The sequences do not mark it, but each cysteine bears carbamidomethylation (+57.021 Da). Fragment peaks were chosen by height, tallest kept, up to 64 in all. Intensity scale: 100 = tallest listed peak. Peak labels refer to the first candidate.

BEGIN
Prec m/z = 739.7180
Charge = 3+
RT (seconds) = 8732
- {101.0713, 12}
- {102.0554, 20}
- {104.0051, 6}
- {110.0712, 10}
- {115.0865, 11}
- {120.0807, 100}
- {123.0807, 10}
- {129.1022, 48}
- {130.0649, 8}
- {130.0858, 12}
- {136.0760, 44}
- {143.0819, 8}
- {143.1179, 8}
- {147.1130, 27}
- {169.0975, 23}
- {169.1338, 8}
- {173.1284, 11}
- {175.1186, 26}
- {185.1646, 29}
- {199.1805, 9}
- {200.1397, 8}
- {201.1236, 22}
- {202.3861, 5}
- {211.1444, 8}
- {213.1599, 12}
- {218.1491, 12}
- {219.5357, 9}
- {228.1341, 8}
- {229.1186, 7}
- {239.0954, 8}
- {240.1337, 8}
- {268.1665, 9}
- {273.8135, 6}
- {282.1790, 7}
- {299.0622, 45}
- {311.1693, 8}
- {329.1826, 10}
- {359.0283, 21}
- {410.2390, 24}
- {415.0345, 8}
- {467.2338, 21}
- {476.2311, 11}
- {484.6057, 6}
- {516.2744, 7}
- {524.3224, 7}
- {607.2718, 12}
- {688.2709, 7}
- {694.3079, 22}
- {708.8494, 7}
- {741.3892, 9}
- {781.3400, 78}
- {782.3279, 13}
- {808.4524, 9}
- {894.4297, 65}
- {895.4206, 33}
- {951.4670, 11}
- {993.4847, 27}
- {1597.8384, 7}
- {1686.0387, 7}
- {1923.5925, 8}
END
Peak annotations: 147.11 = y1+, 218.15 = y2+, 476.23 = y4+, 607.27 = y5+, 694.31 = y6+, 781.34 = y7+, 894.43 = y8+, 993.48 = y9+, 143.08 = b2+, 240.13 = b3+, 311.17 = b4+, 410.24 = b5+, 808.45 = b9+, 129.10 = y1-H2O+, 130.09 = y1-NH3+, 200.14 = y2-H2O+, 201.12 = y2-NH3+, 329.18 = y3-H2O+, 115.09 = a2+, 268.17 = int(PAV), 102.06 = imm. E
Potential peptides:
1) AAPAVLGEVDTSLVLSSMEEAK (confidence 0.99)
Molecular formula: C95H161N23O35S
Mass error: +3.4 ppm
Explained intensity: 43%
Observed mass: 2216.132 Da
Residues the ladder does not order: L6-V9, D10-L13

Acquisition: Derived from Homo sapiens. Sample conditions: strain: primary erythroid progenitor (CFU-E) cells; material: whole cell lysate; clinical group: healthy donor; treatment: unstimulated, growth factor deprived; method: label-free LC-MS/MS, Q Exactive. Ions fragmented via HCD.